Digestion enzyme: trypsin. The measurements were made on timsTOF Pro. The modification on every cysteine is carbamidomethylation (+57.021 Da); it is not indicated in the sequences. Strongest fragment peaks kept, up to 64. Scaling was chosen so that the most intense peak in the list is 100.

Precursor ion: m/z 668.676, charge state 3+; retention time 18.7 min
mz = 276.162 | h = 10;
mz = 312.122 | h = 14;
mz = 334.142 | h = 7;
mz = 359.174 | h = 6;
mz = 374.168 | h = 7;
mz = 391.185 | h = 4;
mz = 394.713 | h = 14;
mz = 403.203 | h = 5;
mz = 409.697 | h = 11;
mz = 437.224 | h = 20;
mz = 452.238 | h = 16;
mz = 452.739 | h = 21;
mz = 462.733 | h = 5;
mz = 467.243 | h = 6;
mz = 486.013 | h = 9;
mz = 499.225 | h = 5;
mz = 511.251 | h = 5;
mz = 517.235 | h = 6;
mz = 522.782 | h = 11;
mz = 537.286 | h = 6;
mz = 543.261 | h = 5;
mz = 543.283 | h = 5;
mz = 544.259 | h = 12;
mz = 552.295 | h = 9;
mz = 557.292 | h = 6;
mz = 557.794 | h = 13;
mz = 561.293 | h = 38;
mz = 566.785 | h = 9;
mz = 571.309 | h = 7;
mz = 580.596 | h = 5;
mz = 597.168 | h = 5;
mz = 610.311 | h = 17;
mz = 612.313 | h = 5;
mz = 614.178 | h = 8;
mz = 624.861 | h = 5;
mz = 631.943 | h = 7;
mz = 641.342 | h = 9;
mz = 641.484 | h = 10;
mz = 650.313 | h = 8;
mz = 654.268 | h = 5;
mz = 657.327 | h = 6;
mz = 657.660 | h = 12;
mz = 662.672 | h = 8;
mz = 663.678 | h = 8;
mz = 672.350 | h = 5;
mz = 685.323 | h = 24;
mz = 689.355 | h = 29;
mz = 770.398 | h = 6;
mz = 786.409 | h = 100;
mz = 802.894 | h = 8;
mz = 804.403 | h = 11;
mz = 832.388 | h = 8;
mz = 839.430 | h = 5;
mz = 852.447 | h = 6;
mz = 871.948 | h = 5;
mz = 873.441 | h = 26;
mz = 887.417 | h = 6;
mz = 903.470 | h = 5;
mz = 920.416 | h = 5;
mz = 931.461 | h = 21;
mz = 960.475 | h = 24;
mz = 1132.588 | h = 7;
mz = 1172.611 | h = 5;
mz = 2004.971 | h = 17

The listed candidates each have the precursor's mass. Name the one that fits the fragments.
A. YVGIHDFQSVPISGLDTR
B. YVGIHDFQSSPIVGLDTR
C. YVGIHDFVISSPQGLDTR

C; YVGIHDFVISSPQGLDTR. Count the b and y ions that match: 8 for A, 8 for B and 13 for C.

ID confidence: firm
Assigned peaks:
276.162 → y2
374.168 → y3-NH3
437.224 → y8++
499.225 → HDFV internal
511.251 → PQGLD internal
522.782 → b9++
537.286 → y10++
543.283 → y5-H2O
552.295 → b5-H2O
557.292 → b10-H2O++
561.293 → y5
662.672 → parent-H2O+++
685.323 → b6
689.355 → y6
786.409 → y7
804.403 → a7
832.388 → b7
873.441 → y8
903.470 → a8
931.461 → b8
960.475 → y9
1172.611 → y11